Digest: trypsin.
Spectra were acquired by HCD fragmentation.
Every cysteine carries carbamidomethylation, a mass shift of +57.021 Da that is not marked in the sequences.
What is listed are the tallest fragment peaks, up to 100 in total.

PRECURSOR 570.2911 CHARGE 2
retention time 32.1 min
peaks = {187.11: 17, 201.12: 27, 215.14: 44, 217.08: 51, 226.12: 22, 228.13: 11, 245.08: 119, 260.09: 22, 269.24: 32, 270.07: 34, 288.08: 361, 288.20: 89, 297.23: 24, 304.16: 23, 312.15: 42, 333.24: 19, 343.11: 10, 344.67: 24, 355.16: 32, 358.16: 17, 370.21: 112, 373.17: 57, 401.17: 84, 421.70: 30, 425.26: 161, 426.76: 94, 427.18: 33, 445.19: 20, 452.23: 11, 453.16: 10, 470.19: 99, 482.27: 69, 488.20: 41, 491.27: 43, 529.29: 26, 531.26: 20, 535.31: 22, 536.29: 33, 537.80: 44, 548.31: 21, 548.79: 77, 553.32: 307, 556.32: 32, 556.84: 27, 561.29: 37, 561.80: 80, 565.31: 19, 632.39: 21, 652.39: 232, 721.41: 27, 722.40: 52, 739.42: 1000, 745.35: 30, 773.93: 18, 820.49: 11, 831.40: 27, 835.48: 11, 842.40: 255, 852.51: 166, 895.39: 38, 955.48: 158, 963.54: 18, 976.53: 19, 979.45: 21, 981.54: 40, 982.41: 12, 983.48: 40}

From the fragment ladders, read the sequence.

Precursor: m/z 570.2911; charge: 2+; neutral mass: 1138.568 Da.

y-ion series, C-terminus onward, starting at 19.018 (water plus a proton):
y2 288.20: +269.18 = possibly L/I + R
y3 425.26: +137.06 = H
y4 553.32: +128.06 = Q
y5 652.39: +99.07 = V
y6 739.42: +87.03 = S
y7 852.51: +113.09 = L/I
y8 981.54: +129.03 = E
Gap between the last y ion and the whole peptide (MH+): 158.03 = D with the terminal +43.01

For the b series, read from the N-terminus and start from a proton (1.007):
b ion 288.08: +287.07 = an unassigned stretch
b ion 401.17: +113.09 = L/I
b ion 488.20: +87.03 = S

The steps fix (+43.01)-DELSVQH<gap 269.18>, where a mass stands for residues that they leave open. L is written for L/I.

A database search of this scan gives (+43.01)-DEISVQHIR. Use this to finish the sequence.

IR accounts for the 269.18 gap (calc. 269.185).
Its calculated mass is 1138.573 Da, and the precursor gives 1138.568.

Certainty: firm, 99%
Explained peaks:
187.11: int. SV
201.12: int. IS
228.13: int. VQ
260.09: a2
270.07: b2-H2O
288.08: b2
288.20: y2
370.21: y6++
373.17: a3
401.17: b3
425.26: y3
426.76: y7++
452.23: int. SVQH
470.19: b4-H2O
482.27: y8-H2O++
488.20: b4
491.27: y8++
535.31: y4-H2O
536.29: y4-NH3
553.32: y4
652.39: y5
721.41: y6-H2O
722.40: y6-NH3
739.42: y6
835.48: y7-NH3
852.51: y7
963.54: y8-H2O
981.54: y8